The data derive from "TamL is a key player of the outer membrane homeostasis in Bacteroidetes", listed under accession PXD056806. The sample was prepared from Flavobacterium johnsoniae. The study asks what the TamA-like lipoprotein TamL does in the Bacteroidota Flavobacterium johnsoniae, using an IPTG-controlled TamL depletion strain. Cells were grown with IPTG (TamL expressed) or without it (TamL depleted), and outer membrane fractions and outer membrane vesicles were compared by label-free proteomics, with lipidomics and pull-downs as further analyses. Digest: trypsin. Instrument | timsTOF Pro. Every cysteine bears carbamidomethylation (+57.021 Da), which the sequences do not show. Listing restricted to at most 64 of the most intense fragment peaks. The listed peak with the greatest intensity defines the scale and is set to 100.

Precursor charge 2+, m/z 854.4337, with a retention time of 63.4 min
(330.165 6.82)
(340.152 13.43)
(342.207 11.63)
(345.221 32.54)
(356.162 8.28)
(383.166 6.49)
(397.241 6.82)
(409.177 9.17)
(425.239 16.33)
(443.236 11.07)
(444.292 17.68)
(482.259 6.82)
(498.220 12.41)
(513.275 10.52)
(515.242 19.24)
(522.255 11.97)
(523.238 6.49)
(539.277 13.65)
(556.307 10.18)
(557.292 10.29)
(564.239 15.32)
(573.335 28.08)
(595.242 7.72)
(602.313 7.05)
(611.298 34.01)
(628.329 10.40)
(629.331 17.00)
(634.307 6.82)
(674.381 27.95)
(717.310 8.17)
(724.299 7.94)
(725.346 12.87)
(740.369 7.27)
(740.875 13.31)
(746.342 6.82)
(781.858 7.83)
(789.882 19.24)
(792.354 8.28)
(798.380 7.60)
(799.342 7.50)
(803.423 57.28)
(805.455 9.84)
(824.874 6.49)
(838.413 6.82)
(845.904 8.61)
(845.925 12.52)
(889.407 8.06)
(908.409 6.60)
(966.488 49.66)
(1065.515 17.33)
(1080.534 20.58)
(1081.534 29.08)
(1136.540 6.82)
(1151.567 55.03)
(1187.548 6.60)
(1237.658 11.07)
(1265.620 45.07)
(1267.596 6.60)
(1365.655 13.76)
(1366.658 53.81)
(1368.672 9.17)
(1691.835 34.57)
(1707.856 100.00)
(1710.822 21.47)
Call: LDITNANYQ(+0.98)TEVLGR
Est. probability: 0.99
Mods: deamidation on Q9; Elemental formula: C73H118N20O27; Calculated mass: 1706.8475 Da; Bonds covered: 11 of 14; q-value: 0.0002; Species: Flavobacterium johnsoniae; Neutral mass: 1706.853 Da
Assignments:
(330.165 6.82) = internal DIT
(340.152 13.43) = unknown
(342.207 11.63) = unknown
(345.221 32.54) = y3+
(356.162 8.28) = unknown
(383.166 6.49) = unknown
(397.241 6.82) = unknown
(409.177 9.17) = unknown
(425.239 16.33) = b4-H2O+
(443.236 11.07) = unknown
(444.292 17.68) = y4+
(482.259 6.82) = unknown
(498.220 12.41) = unknown
(513.275 10.52) = unknown
(515.242 19.24) = unknown
(522.255 11.97) = unknown
(523.238 6.49) = unknown
(539.277 13.65) = b5-H2O+
(556.307 10.18) = y5-NH3+
(557.292 10.29) = b5+
(564.239 15.32) = unknown
(573.335 28.08) = y5+
(595.242 7.72) = unknown
(602.313 7.05) = unknown
(611.298 34.01) = b6-NH3+
(628.329 10.40) = b6+
(629.331 17.00) = unknown
(634.307 6.82) = unknown
(674.381 27.95) = y6+
(717.310 8.17) = unknown
(724.299 7.94) = unknown
(725.346 12.87) = b7-NH3+
(740.369 7.27) = y13++
(740.875 13.31) = unknown
(746.342 6.82) = unknown
(781.858 7.83) = unknown
(789.882 19.24) = unknown
(792.354 8.28) = unknown
(798.380 7.60) = unknown
(799.342 7.50) = unknown
(803.423 57.28) = y7+
(805.455 9.84) = unknown
(824.874 6.49) = unknown
(838.413 6.82) = unknown
(845.904 8.61) = unknown
(845.925 12.52) = unknown
(889.407 8.06) = unknown
(908.409 6.60) = unknown
(966.488 49.66) = y8+
(1065.515 17.33) = unknown
(1080.534 20.58) = y9+
(1081.534 29.08) = unknown
(1136.540 6.82) = unknown
(1151.567 55.03) = y10+
(1187.548 6.60) = unknown
(1237.658 11.07) = unknown
(1265.620 45.07) = y11+
(1267.596 6.60) = unknown
(1365.655 13.76) = unknown
(1366.658 53.81) = y12+
(1368.672 9.17) = unknown
(1691.835 34.57) = unknown
(1707.856 100.00) = parent+
(1710.822 21.47) = unknown